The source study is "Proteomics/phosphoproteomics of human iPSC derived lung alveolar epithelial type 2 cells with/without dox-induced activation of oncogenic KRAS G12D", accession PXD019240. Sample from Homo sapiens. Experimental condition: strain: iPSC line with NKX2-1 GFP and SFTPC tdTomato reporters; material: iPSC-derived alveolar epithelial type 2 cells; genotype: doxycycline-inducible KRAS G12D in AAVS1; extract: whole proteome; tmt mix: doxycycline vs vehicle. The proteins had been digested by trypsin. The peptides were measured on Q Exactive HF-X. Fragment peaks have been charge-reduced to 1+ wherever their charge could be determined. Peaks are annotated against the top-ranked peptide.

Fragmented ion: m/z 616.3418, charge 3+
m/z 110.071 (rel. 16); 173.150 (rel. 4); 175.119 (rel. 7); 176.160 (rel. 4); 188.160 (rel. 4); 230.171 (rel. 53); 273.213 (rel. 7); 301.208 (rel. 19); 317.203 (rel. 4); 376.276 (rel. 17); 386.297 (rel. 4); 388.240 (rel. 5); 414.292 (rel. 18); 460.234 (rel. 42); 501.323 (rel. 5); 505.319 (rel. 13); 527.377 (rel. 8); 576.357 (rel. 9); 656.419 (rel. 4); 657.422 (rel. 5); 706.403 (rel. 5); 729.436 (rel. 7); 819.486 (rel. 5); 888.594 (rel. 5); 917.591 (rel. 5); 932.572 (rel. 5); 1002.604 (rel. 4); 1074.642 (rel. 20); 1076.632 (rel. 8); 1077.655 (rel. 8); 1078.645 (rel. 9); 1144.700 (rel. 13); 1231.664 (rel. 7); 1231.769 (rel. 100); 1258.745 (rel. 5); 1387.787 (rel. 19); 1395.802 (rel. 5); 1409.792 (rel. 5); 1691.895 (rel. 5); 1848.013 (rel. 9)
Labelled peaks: 175.119 -> y1+ +R, 460.234 -> y4+ +PMG, 1144.700 -> b6+, 1387.787 -> b8+ +QD, 230.171 -> intact tag
Top candidate: (+229.16)-IK(+229.16)SEIDQDPMGR (confidence 0.90)
Modifications: a TMT 6/10/11-plex tag on the N-terminus and a TMT 6/10/11-plex tag on K2
Calculated mass: 1846.0024 Da
Matched intensity: 27%
Bonds covered: 3 of 11
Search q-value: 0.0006
Source protein: Zinc finger protein 189 (ZNF189, O75820)
Protein positions: 87-98
Organism: Homo sapiens